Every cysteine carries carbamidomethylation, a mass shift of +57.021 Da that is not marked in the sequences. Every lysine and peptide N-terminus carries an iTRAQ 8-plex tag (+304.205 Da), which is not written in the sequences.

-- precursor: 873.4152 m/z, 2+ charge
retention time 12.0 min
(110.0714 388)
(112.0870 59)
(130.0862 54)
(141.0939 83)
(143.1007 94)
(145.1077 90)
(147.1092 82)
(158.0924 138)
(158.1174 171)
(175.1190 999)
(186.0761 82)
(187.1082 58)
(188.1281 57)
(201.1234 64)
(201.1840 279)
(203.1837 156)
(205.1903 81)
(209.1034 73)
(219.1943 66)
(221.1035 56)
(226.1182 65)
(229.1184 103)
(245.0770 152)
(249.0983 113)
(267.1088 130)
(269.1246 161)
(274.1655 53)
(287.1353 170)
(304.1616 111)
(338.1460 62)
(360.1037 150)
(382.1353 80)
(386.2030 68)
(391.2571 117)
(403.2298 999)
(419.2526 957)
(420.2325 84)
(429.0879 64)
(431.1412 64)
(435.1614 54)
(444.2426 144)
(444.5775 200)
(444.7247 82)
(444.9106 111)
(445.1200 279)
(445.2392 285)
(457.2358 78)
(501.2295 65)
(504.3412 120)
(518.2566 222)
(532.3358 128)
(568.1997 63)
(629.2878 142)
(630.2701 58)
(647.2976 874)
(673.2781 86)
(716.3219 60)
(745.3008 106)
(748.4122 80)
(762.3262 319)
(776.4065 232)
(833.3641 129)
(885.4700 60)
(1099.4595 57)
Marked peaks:
110.07: immonium H
112.09: immonium R-NH3
158.09: y1-NH3
175.12: y1
201.12: int(ID-CO)
209.10: int(HA)
229.12: int(ID)
245.08: int(DE)
249.10: int(EH-H2O)
267.11: int(EH)
287.14: y2-NH3
304.16: y2
338.15: int(EHA)
360.10: int(N(+0.98)ED)
382.14: int(DEH)
386.20: y3-NH3
391.26: a1
403.23: y3
419.25: b1
431.14: int(AN(+0.98)ED)
501.23: y4-NH3
504.34: a2
518.26: y4
532.34: b2
629.29: y5-H2O
630.27: y5-NH3
647.30: y5
745.30: y6-NH3
748.41: a4
762.33: y6
776.41: b4
833.36: y7
1099.46: y9
Call: NIDEHAN(+0.98)EDVER
Match confidence: very strong
Calculated mass: 1744.8171 Da | Intensity explained: 69% | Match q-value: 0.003

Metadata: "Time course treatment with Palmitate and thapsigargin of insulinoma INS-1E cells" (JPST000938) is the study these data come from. The sample comes from Rattus rattus. Sample conditions: material: INS-1E insulinoma cells; strain: INS-1E. Protease used: trypsin. Run on LTQ Orbitrap Velos, fragmented with HCD.